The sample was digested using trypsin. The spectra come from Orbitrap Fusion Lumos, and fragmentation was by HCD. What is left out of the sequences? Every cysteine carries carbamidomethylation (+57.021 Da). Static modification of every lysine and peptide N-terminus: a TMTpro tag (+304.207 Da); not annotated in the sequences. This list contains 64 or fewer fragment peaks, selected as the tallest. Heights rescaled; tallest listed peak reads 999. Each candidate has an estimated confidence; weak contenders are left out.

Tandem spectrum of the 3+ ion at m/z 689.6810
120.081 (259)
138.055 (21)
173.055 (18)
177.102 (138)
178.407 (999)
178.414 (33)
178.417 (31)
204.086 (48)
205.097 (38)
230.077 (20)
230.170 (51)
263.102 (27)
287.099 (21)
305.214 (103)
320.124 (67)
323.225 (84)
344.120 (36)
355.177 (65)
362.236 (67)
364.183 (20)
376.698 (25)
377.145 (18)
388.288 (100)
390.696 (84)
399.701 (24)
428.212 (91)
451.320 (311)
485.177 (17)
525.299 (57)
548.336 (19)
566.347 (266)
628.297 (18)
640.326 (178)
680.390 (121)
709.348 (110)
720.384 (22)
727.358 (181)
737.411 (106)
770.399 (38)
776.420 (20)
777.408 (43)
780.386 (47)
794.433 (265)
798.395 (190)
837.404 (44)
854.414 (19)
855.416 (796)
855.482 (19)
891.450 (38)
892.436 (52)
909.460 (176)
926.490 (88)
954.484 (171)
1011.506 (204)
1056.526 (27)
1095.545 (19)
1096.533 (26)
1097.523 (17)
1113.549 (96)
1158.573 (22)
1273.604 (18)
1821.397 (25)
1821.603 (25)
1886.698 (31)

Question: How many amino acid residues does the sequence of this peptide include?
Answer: Residue count: 15.

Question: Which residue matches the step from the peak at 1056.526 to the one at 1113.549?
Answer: Measured gap 57.023 versus residue mass 57.021: a match to glycine (G).

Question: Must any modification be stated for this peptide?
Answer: The answer is no.

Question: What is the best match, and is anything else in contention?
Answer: GYDSAGVGFDGGNDK (99%)

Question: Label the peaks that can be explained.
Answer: {"120.081": "F immonium", "173.055": "int. DG", "177.102": "int. GF-CO", "205.097": "int. GF", "230.077": "int. ND", "263.102": "int. FD", "287.099": "int. GND", "305.214": "tag ion", "320.124": "int. GFD", "344.120": "int. DGGN", "362.236": "b1+", "377.145": "int. GFDG", "451.320": "y1+", "525.299": "b2+", "548.336": "y2-H2O+", "566.347": "y2+", "640.326": "b3+", "680.390": "y3+", "709.348": "b4-H2O+", "720.384": "y4-NH3+", "727.358": "b4+", "737.411": "y4+", "770.399": "a5+", "776.420": "y5-H2O+", "777.408": "y5-NH3+", "780.386": "b5-H2O+", "794.433": "y5+", "798.395": "b5+", "837.404": "b6-H2O+", "855.416": "b6+", "891.450": "y6-H2O+", "892.436": "y6-NH3+", "909.460": "y6+", "926.490": "a7+", "954.484": "b7+", "1011.506": "b8+", "1056.526": "y7+", "1095.545": "y8-H2O+", "1113.549": "y8+", "1158.573": "b9+", "1273.604": "b10+"}

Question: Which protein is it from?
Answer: Glutamine--fructose-6-phosphate aminotransferase [isomerizing] 1 (GFPT1, Q06210), residues 34 to 48.